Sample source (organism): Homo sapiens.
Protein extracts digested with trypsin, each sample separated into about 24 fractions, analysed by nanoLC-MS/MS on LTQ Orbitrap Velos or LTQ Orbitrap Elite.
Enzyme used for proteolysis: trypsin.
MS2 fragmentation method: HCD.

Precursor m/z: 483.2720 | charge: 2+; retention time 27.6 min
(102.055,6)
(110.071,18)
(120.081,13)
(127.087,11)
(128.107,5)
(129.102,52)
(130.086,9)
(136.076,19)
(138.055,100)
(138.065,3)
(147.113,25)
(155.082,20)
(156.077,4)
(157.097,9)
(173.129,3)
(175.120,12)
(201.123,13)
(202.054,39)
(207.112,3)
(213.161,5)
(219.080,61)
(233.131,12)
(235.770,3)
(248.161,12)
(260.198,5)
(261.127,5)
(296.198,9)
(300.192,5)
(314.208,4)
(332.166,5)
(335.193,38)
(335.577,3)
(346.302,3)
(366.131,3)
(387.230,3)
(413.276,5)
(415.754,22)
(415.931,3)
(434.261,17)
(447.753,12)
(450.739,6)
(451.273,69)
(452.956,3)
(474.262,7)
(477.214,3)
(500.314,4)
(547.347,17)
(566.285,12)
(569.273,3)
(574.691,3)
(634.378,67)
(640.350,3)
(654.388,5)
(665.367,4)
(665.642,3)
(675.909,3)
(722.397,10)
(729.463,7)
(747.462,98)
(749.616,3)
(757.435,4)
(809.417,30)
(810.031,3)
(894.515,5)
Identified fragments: 147.11 y1; 248.16 y2; 335.19 y3; 434.26 y4; 547.35 y5; 634.38 y6; 747.46 y7; 447.75 y8^2+; 219.08 b2; 332.17 b3; 129.10 y1-H2O; 130.09 y1-NH3; 415.75 y8-CH4SO^2+; 155.08 b2-CH4SO; 451.27 precursor-CH4SO^2+; 474.26 precursor-H2O^2+; 296.20 int. LSL-H2O; 300.19 int. SLV; 314.21 int. LSL; 413.28 int. LSLV
Possible peptides:
1. AM(ox)LSLVSTK (99%)
Backbone bonds with an ion: 8 of 8
Precursor neutral mass: 964.529 Da